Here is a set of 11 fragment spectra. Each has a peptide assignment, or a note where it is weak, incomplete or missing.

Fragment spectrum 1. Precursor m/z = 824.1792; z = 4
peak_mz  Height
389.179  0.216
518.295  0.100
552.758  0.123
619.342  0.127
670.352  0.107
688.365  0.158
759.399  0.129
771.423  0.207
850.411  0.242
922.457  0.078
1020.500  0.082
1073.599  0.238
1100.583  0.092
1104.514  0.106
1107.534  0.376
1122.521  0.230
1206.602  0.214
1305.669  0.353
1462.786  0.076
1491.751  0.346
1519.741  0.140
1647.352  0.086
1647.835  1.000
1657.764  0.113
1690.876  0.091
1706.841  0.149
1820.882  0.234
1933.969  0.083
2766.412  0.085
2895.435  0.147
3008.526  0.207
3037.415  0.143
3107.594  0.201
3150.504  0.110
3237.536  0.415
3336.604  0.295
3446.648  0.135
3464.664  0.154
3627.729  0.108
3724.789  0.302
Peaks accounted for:
y7 771.423
y10 1100.583
b14 1462.786
p++ 1647.352
b16 1690.876
y26 2895.435
y27 3008.526
y28 3107.594
Sequences that fit:
#1 SVVLMSHLGRPDGIPMPDKYSLEPVADELK	90%
Matched intensity: 14%
From protein: Phosphoglycerate kinase 2 (Pgk2, P09041)
Taxon: Mus musculus
Measured neutral mass: 3292.688 Da

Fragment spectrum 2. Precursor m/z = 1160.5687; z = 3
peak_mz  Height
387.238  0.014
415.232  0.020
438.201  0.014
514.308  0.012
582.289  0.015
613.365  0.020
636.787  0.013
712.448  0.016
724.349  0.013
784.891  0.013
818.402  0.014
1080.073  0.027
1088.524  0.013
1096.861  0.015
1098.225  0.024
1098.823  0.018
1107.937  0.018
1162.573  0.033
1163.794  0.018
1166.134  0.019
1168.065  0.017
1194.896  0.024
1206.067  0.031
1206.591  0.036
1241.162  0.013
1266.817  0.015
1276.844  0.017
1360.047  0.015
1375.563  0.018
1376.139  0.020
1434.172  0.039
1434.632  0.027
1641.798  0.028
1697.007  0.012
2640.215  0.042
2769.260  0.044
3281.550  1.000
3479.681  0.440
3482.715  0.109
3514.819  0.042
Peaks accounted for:
int PGFIV 514.308
b6 613.365
b7 712.448
y14-H2O++ 818.402
y9 1162.573
y23++ 1206.067
y27-NH3++ 1376.139
y28++ 1434.172
y26 2640.215
y32 3281.550
Sequences that fit:
#1 VVPGFIVQGGDPTGTGTGGESIYGAPFKDEFHSR	60%
#2 anything else	40%
Measured neutral mass: 3478.684 Da

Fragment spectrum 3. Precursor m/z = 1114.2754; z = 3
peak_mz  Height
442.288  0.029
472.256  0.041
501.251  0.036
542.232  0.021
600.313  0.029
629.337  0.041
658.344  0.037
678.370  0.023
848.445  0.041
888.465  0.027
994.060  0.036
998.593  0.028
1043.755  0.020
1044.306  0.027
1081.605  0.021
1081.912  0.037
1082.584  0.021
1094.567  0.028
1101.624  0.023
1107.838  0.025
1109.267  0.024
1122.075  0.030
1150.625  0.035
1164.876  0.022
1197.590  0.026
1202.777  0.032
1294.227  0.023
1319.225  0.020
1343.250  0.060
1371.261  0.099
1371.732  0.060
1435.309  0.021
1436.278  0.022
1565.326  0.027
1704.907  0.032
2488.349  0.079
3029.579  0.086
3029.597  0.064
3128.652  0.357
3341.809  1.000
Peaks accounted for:
b4 472.256
b6 600.313
y14-H2O++ 678.370
y8 848.445
y20++ 994.060
y26++ 1294.227
y28++ 1371.261
y30++ 1435.309
y25 2488.349
y31 3029.597
y32 3128.652
Sequences that fit:
#1 VLVC(+57.02)GAGPVGMVTLLVAKAMGAAQVVVTDLSASR	60%
#2 anything else	40%
Measured neutral mass: 3339.804 Da

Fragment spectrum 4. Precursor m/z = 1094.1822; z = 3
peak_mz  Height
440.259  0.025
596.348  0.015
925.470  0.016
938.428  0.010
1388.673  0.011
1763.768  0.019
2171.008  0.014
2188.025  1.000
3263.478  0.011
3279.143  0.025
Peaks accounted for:
y5 596.348
y8 925.470
b18-H2O++ 938.428
b17-NH3 1763.768
Sequences that fit:
#1 M(+15.99)MVDKDGDVTITNDGATILSMMDVDHQIAK	15%
#2 MMVDKDGDVTITNDGATILSMM(+15.99)DVDHQIAK	15%
#3 MM(+15.99)VDKDGDVTITNDGATILSMMDVDHQIAK	15%
#4 MMVDKDGDVTITNDGATILSM(+15.99)MDVDHQIAK	15%
#5 anything else	40%
Measured neutral mass: 3279.525 Da

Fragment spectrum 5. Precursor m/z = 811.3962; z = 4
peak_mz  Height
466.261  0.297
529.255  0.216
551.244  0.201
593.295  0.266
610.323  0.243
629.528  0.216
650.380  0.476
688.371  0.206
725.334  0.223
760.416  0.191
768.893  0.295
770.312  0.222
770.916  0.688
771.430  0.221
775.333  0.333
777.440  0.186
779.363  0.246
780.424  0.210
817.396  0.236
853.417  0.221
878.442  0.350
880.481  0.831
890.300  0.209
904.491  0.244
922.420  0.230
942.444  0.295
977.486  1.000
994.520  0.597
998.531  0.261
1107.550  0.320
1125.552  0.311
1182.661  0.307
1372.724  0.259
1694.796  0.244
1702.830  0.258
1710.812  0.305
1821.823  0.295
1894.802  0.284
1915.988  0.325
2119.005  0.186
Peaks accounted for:
y4 466.261
b5 551.244
y6 650.380
y8 880.481
b17++ 942.444
y9-NH3 977.486
y9 994.520
y10-H2O 1107.550
y10 1125.552
Sequences that fit:
#1 YSGKDGNNTQLSKTEFLSFMNTELAAFTK	90%
Matched intensity: 35%
From protein: Protein S100-A11 (S100a11, P50543)
Taxon: Mus musculus
Measured neutral mass: 3241.556 Da

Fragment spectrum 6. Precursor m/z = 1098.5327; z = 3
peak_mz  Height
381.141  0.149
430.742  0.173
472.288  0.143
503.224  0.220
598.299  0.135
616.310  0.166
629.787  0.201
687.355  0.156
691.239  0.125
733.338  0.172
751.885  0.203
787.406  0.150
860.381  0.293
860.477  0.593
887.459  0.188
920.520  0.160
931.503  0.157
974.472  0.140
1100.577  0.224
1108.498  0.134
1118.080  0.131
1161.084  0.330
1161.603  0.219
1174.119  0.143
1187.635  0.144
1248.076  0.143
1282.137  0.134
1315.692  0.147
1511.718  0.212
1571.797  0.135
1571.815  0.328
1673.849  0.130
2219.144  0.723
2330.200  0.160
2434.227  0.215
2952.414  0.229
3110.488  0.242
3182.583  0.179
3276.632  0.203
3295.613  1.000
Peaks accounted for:
y8++ 430.742
y4 472.288
b5 503.224
b6-H2O 598.299
b6 616.310
b8 860.381
y8 860.477
y9 931.503
y25++ 1161.084
y13 1187.635
y27++ 1282.137
y15 1315.692
y31++ 1511.718
y19 1571.797
y26 2434.227
Sequences that fit:
#1 IASAC(+57.02)LDELSC(+57.02)EFLLAGAGGAGAGAAPGPHLPSR	90%
Matched intensity: 35%
From protein: Ubiquitin-conjugating enzyme E2 Q1 (Ube2q1, Q7TSS2)
Taxon: Mus musculus
Measured neutral mass: 3292.576 Da

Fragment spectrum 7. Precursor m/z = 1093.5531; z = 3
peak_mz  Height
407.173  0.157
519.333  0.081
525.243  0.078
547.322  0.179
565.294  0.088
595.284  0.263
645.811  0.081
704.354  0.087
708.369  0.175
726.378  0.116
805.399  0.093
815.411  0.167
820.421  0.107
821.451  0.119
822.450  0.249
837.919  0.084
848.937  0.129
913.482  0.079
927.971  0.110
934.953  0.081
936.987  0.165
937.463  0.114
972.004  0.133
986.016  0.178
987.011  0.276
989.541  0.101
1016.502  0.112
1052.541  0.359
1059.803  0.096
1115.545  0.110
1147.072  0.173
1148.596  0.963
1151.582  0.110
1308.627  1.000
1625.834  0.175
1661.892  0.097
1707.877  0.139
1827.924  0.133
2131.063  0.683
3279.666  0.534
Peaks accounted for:
int FVC(+57.02) 407.173
a5 519.333
b5 547.322
y5 595.284
y11-H2O++ 645.811
y12++ 704.354
y6 708.369
y7 821.451
b15-NH3++ 927.971
b16++ 986.016
y10 1148.596
b9 1151.582
y11 1308.627
b17 2131.063
Sequences that fit:
#1 GKYVVFFFYPLDFTFVC(+57.02)PTEIIAFSDR	90%
Matched intensity: 51%
From protein: Peroxiredoxin-1 (Prdx1, P35700)
Taxon: Mus musculus
Measured neutral mass: 3277.637 Da

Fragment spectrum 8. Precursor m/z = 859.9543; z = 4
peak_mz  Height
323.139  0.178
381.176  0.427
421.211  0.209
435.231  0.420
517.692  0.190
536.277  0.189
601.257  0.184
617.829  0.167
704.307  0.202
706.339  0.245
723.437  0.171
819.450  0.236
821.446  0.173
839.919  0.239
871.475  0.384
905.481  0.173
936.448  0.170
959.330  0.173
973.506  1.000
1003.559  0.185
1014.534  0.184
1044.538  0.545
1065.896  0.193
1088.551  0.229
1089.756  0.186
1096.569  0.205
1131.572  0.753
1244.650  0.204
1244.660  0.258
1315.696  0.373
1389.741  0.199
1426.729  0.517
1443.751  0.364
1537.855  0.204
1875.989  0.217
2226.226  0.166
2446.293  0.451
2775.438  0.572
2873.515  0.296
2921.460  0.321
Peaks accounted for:
int SSFV 421.211
y3 435.231
y14++ 821.446
b15-H2O++ 839.919
y7 973.506
y8 1044.538
y28+++ 1065.896
b20-NH3++ 1088.551
y9 1131.572
y10 1244.660
y11 1315.696
y12-NH3 1426.729
y12 1443.751
y19-H2O 2226.226
y21 2446.293
y24 2775.438
Sequences that fit:
#1 QISSFVSEISDEFKVVVVQAISALC(+57.02)HKYPR	90%
Matched intensity: 55%
From protein: Coatomer subunit gamma-2 (Copg2, Q9QXK3)
Taxon: Mus musculus
Measured neutral mass: 3435.788 Da

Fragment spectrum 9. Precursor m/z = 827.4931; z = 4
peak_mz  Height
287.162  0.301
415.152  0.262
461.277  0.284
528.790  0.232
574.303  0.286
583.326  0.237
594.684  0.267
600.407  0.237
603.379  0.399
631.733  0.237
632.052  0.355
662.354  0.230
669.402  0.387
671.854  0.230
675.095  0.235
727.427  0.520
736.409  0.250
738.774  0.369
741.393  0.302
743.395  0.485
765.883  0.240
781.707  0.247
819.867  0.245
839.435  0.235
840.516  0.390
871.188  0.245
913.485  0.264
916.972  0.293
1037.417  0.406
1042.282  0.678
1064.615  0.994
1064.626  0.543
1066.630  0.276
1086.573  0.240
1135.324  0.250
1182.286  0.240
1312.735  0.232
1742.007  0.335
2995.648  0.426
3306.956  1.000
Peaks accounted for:
b4 461.277
y16+++ 631.733
y9 1064.626
b15 1742.007
p 3306.956
Sequences that fit:
#1 ALYIVHPTMFIKTLLILFKPLISFKFGR	60%
#2 anything else	40%
Measured neutral mass: 3305.943 Da

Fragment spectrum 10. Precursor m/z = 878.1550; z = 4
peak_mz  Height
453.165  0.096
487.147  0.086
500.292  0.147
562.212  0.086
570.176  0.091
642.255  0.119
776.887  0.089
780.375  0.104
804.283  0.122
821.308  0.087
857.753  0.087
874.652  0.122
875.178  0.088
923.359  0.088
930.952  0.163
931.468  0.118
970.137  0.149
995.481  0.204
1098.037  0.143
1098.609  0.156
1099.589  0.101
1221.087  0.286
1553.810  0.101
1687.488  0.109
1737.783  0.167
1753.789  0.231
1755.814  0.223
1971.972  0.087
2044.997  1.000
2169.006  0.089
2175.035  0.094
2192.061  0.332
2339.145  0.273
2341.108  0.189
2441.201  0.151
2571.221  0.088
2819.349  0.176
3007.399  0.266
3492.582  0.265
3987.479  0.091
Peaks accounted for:
b4 487.147
b5-H2O 570.176
y20+++ 780.375
b7-H2O 804.283
b8 923.359
y18 2044.997
y19-NH3 2175.035
y19 2192.061
y20 2339.145
Sequences that fit:
#1 (-17.03)-QMDETSFTM(+15.99)TFFGQGYSHGTC(+57.02)VEKNKPNIR	60%
#2 anything else	40%
Measured neutral mass: 3508.591 Da

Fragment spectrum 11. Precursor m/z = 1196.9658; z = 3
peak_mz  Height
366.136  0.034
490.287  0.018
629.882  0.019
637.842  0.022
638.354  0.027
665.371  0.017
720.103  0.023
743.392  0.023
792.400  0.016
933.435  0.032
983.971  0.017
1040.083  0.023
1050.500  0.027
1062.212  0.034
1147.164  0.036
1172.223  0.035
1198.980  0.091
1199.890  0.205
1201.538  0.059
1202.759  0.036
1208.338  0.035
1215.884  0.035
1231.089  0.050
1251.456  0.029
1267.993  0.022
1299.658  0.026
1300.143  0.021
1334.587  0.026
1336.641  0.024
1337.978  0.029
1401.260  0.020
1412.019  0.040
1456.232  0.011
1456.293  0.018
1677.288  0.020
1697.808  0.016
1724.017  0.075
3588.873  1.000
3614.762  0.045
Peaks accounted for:
y12++ 629.882
b19++ 933.435
b27++ 1299.658
y29++ 1456.293
y17 1724.017
p 3588.873
Sequences that fit:
#1 SPASSTFLPSPHSSAGPQEPPASLPGLIAQPQLPPK	60%
#2 anything else	40%
Measured neutral mass: 3587.876 Da

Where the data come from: Organism: Mus musculus. The study asks how loss of the transmembrane protein TMEM232 causes immotile, malformed sperm and male infertility in mice. Sperm from caudal epididymides of three Tmem232 knockout and three wild-type adult mice were compared by TMT-labelled quantitative proteomics. Sperm lysed in 8 M urea with protease inhibitors, sonicated, BCA-quantified, trypsin-digested, TMT-labelled; UPLC coupled to timsTOF Pro; MaxQuant search against UniProt mouse. Proteins were subjected to digestion with trypsin. For these measurements the instrument was timsTOF Pro. These are deconvoluted peaks, so an ion of higher charge, the precursor included, can appear at its 1+ m/z.